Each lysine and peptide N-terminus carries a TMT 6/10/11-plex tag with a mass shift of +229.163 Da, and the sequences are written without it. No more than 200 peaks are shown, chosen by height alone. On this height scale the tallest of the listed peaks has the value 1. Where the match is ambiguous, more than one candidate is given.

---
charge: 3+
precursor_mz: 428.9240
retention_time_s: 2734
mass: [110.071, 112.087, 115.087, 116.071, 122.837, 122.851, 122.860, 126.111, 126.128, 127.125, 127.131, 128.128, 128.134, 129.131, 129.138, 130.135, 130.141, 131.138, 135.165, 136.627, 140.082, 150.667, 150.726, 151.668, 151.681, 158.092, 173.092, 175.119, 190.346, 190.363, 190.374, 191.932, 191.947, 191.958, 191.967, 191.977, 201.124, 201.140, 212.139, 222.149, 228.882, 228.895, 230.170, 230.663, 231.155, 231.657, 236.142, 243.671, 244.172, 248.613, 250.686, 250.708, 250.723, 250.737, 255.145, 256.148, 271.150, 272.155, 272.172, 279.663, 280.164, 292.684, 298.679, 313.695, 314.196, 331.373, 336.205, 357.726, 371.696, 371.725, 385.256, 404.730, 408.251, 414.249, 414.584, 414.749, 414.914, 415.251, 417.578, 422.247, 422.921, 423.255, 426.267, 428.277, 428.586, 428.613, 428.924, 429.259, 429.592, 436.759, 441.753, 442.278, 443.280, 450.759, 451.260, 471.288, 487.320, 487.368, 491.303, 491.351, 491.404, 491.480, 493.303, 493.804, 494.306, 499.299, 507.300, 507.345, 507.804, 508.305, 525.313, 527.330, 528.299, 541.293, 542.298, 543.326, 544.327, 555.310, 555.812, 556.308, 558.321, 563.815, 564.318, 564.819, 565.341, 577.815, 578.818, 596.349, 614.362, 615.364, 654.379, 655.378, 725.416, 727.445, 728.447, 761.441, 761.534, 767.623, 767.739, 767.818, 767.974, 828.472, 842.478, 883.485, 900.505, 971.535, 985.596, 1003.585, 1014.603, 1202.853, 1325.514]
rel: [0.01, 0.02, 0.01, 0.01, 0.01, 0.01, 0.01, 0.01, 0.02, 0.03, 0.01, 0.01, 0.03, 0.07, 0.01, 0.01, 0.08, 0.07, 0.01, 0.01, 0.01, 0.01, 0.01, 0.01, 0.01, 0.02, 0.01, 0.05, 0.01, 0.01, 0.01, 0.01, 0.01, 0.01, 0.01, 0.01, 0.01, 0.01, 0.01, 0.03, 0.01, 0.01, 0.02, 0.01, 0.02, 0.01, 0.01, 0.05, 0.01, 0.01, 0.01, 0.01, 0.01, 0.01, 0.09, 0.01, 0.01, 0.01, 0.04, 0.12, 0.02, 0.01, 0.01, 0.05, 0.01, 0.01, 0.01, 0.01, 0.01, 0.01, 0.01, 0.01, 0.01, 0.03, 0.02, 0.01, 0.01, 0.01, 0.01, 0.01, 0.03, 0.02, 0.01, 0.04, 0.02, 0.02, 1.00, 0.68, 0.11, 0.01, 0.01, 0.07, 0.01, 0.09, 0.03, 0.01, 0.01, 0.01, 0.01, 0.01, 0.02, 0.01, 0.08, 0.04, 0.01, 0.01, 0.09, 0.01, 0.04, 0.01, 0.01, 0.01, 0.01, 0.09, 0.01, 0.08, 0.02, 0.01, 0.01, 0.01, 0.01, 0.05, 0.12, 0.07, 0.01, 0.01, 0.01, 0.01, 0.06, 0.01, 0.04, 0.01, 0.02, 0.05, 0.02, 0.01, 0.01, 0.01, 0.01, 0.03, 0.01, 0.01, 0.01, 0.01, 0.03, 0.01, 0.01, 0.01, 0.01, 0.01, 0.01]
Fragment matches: y(1) +R = 175.119, y(2) +P = 272.172, y(3) +L = 385.256, y(4) +G = 442.278, y(5) +T = 543.326, y(6) +A = 614.362, y(7) +I = 727.445, y(8) +D = 842.478, b(2)++ +GR = 222.149, b(3) +D = 558.321, b(3)++ = 279.663, b(4)++ +I = 336.205, b(5)++ +A = 371.725, b(6)++ +T = 422.247, b(7) +G = 900.505, b(7)++ = 450.759, b(8)++ +L = 507.300, y(1)-NH3 = 158.092, y(2)-NH3 = 255.145, y(5)-H2O = 525.313, y(6)-H2O = 596.349, y(6)-H2O++ = 298.679, b(2)-NH3 = 426.267, b(3)-NH3 = 541.293, b(3)-NH3++ = 271.150, b(4)-NH3 = 654.379, b(5)-NH3 = 725.416, b(7)-NH3 = 883.485, b(7)-H2O++ = 441.753, precursor-H2O+++ = 422.921, precursor+++ = 428.924, int. AT = 173.092, immonium R-NH3 = 112.087, intact tag = 230.170, tag reporter = 126.128, tag reporter = 127.125, tag reporter = 127.131, tag reporter = 128.128, tag reporter = 128.134, tag reporter = 129.131, tag reporter = 129.138, tag reporter = 130.135, tag reporter = 130.141, tag reporter = 131.138, y(2)-NH3 M+1 = 256.148, b(3)++ M+1 = 280.164, precursor-H2O+++ M+1 = 423.255, precursor+++ M+1 = 429.259, precursor+++ M+2 = 429.592, y(4) M+1 = 443.280, b(7)++ M+1 = 451.260, b(8)++ M+1 = 507.804, b(8)++ M+2 = 508.305, b(3)-NH3 M+1 = 542.298, y(5) M+1 = 544.327, y(6) M+1 = 615.364, b(4)-NH3 M+1 = 655.378, y(7) M+1 = 728.447
Top candidate: GRDIATGLPR, probability 99%
Calculated monoisotopic mass: 1283.7513 Da
Error: -0.9 ppm
Matched intensity: 74%
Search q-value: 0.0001
Measured neutral mass: 1283.750 Da

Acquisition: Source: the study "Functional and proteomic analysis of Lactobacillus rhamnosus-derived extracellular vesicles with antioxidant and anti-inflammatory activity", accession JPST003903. The specimen is from Lacticaseibacillus rhamnosus. Conditions of this sample: strain: BS-Pro-8 (KCTC 15876BP); material: bacterial vesicles (extracellular vesicles and cell-derived vesicles, pooled); method: TMT 6-plex, nano-LC C18, Orbitrap Exploris 480; tmt channels: extracellular vesicles and cell-derived vesicles. Proteins were digested with trypsin. Spectra were acquired by HCD fragmentation.